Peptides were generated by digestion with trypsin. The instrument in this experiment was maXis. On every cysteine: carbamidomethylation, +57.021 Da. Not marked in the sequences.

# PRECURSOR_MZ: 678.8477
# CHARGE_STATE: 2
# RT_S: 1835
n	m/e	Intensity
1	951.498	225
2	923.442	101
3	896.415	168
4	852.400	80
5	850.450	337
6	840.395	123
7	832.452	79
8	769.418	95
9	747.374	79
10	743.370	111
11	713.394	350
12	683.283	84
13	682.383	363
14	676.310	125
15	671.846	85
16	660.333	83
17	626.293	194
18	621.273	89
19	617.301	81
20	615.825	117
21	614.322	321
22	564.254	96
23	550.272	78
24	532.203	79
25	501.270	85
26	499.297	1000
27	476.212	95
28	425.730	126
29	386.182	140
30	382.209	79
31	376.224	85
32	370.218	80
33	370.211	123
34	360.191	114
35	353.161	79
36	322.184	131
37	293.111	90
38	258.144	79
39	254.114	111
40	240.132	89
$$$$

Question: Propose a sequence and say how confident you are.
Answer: EYLTHVDPNIR (99%)

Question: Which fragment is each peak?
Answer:
293.111 b2
425.730 y7(2+)
499.297 y4
614.322 y5
626.293 b5-H2O
713.394 y6
743.370 b6
840.395 b7-H2O
850.450 y7
951.498 y8